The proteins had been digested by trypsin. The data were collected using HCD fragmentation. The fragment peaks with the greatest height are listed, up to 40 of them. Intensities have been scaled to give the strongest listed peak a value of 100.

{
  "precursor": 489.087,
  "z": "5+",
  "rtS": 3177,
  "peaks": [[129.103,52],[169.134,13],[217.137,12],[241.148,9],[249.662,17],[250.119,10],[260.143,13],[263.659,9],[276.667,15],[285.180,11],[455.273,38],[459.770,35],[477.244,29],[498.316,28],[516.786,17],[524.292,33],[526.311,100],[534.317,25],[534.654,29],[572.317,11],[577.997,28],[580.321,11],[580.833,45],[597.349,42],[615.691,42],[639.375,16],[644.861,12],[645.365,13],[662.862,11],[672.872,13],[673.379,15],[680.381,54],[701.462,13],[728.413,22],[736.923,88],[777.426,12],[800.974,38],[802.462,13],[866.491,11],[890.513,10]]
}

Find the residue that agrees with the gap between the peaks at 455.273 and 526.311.
Gap of 71.038 observed, consistent with residue mass 71.037 for alanine (A).

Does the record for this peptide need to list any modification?
Nope.

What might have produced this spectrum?
1. IRANAALMKLAQLETRIMNRK, probability 0.99

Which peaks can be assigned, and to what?
129.103 (y1-H2O), 260.143 (int. MK), 263.659 (b5^2), 455.273 (b4), 459.770 (y7^2), 498.316 (a5), 524.292 (y8^2), 526.311 (b5), 534.317 (y13^3), 534.654 (y13^3 M+1), 572.317 (y9-NH3^2), 577.997 (y14^3), 580.321 (b6-NH3), 580.833 (y9^2), 597.349 (b6), 615.691 (y15^3), 639.375 (y16^3), 644.861 (y10^2), 645.365 (y10^2 M+1), 680.381 (y11^2), 728.413 (y12-NH3^2), 736.923 (y12^2), 800.974 (y13^2), 866.491 (y14^2)

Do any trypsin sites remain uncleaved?
4, located after R2, K9, R16 and R20.

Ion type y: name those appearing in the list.
y7, y8, y9, y10, y11, y12, y13, y14, y15 and y16.